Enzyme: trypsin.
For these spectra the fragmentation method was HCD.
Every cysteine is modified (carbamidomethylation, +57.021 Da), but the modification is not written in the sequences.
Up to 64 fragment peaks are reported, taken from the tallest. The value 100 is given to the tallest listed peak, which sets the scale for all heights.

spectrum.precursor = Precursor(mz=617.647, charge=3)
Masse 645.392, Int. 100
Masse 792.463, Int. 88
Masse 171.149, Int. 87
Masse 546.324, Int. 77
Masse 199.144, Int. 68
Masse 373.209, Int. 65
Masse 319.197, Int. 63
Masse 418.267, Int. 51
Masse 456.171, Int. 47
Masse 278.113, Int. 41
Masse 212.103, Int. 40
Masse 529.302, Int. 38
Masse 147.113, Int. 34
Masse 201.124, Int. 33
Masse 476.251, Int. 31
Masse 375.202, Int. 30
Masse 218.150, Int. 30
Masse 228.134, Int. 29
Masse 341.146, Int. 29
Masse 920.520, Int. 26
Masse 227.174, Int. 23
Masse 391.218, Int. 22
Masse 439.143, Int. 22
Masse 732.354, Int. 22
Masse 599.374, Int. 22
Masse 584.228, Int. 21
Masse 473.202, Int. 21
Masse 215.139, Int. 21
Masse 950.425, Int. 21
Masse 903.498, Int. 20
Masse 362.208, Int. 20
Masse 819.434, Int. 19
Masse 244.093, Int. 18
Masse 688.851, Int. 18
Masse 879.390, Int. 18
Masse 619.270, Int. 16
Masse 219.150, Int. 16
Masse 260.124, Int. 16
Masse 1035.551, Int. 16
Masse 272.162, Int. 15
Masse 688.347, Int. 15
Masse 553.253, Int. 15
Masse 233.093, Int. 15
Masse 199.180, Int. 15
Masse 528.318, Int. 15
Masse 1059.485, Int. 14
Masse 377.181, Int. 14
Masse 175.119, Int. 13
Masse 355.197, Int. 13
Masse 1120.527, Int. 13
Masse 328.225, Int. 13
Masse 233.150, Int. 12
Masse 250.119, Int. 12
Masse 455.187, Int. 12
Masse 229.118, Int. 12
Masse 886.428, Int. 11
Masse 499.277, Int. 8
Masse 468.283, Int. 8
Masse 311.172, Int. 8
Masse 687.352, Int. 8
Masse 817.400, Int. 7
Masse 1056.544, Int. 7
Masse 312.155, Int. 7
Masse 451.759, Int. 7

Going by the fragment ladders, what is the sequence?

Precursor record: m/z 617.647 | charge 3+ | neutral mass 1849.919 Da.

y-ion ladder, read starting at the C-terminus, from H2O plus a proton (19.018):
y1 147.113: +128.095 = K
y2 218.150: +71.037 = A
y3 319.197: +101.047 = T
y4 418.267: +99.070 = V
y5 546.324: +128.057 = Q
y6 645.392: +99.068 = V
y7 792.463: +147.071 = F
y8 920.520: +128.057 = Q
y9 1035.551: +115.031 = D
Gap from the last y ion to MH+: 815.38 = unidentified residues

The b-ion series, read from the N-terminus, with a start of 1.007 (one proton):
b2 199.144: +198.137 = a gap consistent with V + V
b3 362.208: +163.064 = Y
b4 476.251: +114.043 = N
b6 687.352: +211.101 = possibly N + P (order not shown)
b? 1059.485: +372.133 = unidentified residues

Joining the ladders at b 687.352 and y 1035.551: 129.03 = E

These steps get as far as (198.137 Da)YN(211.101 Da)EDQFVQVTAK, leaving the gaps open.

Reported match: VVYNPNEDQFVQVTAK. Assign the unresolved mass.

198.137: VV, 198.137 by calculation
211.101: PN, 211.096 by calculation
Its calculated mass is 1849.921 Da, and the precursor gives 1849.919.

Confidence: 99%
Interpreted peaks:
147.113,y_1
171.149,a_2
199.144,b_2
201.124,y_2-NH3
212.103,internal NP
218.150,y_2
228.134,internal VQ
244.093,internal NE
250.119,internal YN-CO
272.162,internal VTA
278.113,internal YN
319.197,y_3
341.146,internal PNE
362.208,b_3
375.202,internal QFV
377.181,internal VYN
418.267,y_4
451.759,y_8-H2O++
455.187,internal NPNE
456.171,internal PNED
476.251,b_4
528.318,y_5-H2O
529.302,y_5-NH3
546.324,y_5
584.228,internal PNEDQ
645.392,y_6
687.352,b_6
688.347,y_12++
688.851,y_12++ iso1
792.463,y_7
903.498,y_8-NH3
920.520,y_8
1035.551,y_9
1059.485,b_9
Probably mixed in: IGLAM[+15.9949]IEDAER [z=2] - y_1 175.119, y_5 619.270, y_6 732.354, y_7 879.390, y_8 950.425, y_10 1120.527